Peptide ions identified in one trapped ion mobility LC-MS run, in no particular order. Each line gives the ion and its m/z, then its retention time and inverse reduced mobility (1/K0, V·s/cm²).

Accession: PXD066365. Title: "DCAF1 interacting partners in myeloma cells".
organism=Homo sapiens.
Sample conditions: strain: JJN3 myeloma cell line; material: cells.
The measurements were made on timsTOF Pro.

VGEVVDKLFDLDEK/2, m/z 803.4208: 89.8 min, 1/K0 1.075
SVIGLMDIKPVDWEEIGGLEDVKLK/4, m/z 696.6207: 107.7 min, 1/K0 0.931
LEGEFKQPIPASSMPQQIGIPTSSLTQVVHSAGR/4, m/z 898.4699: 94.6 min, 1/K0 1.050
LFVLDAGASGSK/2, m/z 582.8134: 66.8 min, 1/K0 0.893
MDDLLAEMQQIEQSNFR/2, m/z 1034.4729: 108.6 min, 1/K0 1.163
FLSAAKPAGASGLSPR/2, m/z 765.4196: 95.1 min, 1/K0 1.035
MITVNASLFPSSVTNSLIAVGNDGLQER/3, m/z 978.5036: 109.8 min, 1/K0 1.171
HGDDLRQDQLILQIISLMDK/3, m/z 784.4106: 111.7 min, 1/K0 0.911
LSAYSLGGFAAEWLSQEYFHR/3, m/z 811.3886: 111.9 min, 1/K0 1.000
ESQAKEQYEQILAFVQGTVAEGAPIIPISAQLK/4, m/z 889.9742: 114.7 min, 1/K0 1.125
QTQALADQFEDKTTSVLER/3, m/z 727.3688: 78.2 min, 1/K0 0.900
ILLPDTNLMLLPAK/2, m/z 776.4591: 103.0 min, 1/K0 1.075
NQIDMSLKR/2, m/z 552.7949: 41.1 min, 1/K0 0.872
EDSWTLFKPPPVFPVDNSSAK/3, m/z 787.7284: 100.6 min, 1/K0 0.908
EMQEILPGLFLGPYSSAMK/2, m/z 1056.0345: 109.9 min, 1/K0 1.230
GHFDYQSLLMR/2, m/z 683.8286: 78.9 min, 1/K0 0.972
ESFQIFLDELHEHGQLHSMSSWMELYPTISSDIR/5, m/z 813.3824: 109.5 min, 1/K0 1.021
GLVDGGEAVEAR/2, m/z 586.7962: 49.4 min, 1/K0 0.900
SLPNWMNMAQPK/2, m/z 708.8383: 86.0 min, 1/K0 0.942
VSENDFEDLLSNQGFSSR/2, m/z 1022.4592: 96.0 min, 1/K0 1.165
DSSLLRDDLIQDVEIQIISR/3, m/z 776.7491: 110.5 min, 1/K0 0.927
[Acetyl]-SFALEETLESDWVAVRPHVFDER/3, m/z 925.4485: 112.5 min, 1/K0 1.022
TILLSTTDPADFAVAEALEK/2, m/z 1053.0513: 105.3 min, 1/K0 1.225
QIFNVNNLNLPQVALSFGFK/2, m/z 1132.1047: 113.5 min, 1/K0 1.226
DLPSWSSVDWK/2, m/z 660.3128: 92.6 min, 1/K0 0.939
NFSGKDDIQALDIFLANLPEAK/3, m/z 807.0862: 110.2 min, 1/K0 1.050
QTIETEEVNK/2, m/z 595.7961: 36.1 min, 1/K0 0.870